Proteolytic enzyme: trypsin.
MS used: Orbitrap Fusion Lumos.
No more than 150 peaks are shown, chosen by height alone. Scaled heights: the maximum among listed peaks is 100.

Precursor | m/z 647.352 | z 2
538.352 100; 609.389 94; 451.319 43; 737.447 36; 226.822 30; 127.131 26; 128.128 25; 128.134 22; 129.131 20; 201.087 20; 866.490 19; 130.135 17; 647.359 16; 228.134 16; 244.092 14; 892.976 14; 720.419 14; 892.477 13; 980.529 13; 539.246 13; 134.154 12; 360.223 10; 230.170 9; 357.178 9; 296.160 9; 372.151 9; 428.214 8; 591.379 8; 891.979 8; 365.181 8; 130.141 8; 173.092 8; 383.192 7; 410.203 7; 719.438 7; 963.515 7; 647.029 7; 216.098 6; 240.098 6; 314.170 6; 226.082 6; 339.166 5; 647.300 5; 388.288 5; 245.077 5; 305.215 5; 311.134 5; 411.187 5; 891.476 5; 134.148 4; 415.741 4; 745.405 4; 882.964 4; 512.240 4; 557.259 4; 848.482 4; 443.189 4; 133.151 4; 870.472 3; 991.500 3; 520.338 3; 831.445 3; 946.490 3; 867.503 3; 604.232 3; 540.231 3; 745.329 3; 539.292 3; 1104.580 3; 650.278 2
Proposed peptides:
1. EALNEQASK[+304.2071], 0.99
Modified residues: a TMTpro tag on K9; Calculated mass: 1292.6897 Da
Ions assigned: y1 at 451.32, y2 at 538.35, y3 at 609.39, y4 at 737.45, y5 at 866.49, y6 at 980.53, b2 at 201.09, b3 at 314.17, b4 at 428.21, b5 at 557.26, y2-18 at 520.34, y3-18 at 591.38, y4-18 at 719.44, y4-17 at 720.42, y4-18^2 at 360.22, y5-18 at 848.48, y6-17 at 963.52, b3-18 at 296.16, b4-18 at 410.20, b4-17 at 411.19, b5-18 at 539.25, b5-17 at 540.23, a2 at 173.09, int. NE-28 at 216.10, int. NE-18 at 226.08, int. LN at 228.13, int. NE at 244.09, int. LNE-18 at 339.17, int. LNE at 357.18, int. NEQ at 372.15, int. NEQA at 443.19, cleaved tag at 305.22, reporter at 127.13, reporter at 128.13, reporter at 128.13, reporter at 129.13, reporter at 130.14, reporter at 130.14, reporter at 133.15, reporter at 134.15, reporter at 134.15